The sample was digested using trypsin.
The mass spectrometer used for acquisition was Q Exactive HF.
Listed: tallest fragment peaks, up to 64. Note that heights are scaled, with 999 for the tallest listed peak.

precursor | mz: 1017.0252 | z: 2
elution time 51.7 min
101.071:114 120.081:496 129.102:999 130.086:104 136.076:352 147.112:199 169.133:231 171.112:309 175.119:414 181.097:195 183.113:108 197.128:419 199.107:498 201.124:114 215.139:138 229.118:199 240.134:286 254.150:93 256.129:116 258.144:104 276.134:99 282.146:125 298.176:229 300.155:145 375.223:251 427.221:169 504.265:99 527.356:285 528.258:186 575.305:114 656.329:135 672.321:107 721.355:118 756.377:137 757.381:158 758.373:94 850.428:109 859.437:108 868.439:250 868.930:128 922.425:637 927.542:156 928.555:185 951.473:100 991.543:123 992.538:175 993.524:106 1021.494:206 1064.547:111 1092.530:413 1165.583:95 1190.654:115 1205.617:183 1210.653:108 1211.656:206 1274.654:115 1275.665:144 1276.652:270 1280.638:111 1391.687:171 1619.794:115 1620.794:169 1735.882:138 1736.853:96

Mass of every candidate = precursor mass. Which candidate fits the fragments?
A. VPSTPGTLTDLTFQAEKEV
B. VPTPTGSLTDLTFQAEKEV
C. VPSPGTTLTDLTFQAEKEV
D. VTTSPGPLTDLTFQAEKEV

B, peptide VPTPTGSLTDLTFQAEKEV. The matched b and y ions number 8 for A, 10 for B, 8 for C and 8 for D.

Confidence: 0.99
Peak identities:
ion	m/z
imm Q	101.07
imm F	120.08
a(2)	169.13
b(2)	197.13
y(2)-H2O	229.12
int GSL-H2O	240.13
int PTG	256.13
int GSL	258.14
int TPT-H2O	282.15
b(3)	298.18
int TPT	300.16
y(3)	375.22
y(4)	504.27
y(5)	575.31
y(7)	850.43
y(16)-H2O++	859.44
y(16)++	868.44
y(8)	951.47
y(11)	1280.64
y(15)-H2O	1620.79
y(16)	1735.88